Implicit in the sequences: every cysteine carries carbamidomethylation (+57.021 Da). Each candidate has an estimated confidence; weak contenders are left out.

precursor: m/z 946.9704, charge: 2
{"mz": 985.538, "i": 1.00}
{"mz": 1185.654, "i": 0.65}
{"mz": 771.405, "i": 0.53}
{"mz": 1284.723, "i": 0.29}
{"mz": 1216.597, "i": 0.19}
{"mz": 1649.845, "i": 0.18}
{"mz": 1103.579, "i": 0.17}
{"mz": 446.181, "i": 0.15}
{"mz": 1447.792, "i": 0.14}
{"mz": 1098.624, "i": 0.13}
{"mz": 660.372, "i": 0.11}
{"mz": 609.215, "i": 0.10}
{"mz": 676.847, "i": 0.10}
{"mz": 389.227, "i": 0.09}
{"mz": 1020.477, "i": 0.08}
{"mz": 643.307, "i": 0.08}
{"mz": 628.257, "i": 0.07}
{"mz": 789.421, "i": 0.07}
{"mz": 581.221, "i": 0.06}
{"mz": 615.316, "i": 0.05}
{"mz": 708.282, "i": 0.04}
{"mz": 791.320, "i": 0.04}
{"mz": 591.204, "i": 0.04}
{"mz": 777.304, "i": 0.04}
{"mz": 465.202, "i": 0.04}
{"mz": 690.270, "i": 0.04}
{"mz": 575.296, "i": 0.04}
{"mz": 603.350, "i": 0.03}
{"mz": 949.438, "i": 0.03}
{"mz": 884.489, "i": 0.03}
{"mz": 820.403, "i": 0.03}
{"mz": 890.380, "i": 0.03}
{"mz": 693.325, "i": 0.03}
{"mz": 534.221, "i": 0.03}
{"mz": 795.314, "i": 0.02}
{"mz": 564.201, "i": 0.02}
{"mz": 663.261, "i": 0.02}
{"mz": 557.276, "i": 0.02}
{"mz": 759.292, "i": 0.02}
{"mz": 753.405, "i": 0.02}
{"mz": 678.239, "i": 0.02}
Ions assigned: 985.54: y9, 1185.65: y11, 771.41: y7-18, 1284.72: y12, 1649.85: y15, 1447.79: y13, 1098.62: y10, 660.37: y6, 609.22: b5, 643.31: internal-PVEGPY, 789.42: y7, 581.22: a5, 708.28: b6, 591.20: b5-18, 777.30: b7-18, 465.20: internal-SDYV, 690.27: b6-18, 603.35: y5, 795.31: b7
Ranked matches:
#1 DQSDYVSIPVEGPYKPV - 99%
Monoisotopic mass: 1891.9204 Da; Mass error: +3.1 ppm; Matched intensity: 74%; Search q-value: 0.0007; Protein match: Adenosylhomocysteinase 2 (SAHH2, Q9LK36); Measured neutral mass: 1891.926 Da; Residues the ladder does not order: D1-Q2, S3-D4, P9-V10, P13-V17

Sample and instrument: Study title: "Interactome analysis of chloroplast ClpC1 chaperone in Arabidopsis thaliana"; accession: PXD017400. The sample was obtained from Arabidopsis thaliana. The sample: material: rosette leaf, StrepTactin affinity eluate. Enzyme used for proteolysis: trypsin. Acquisition instrument: Q Exactive.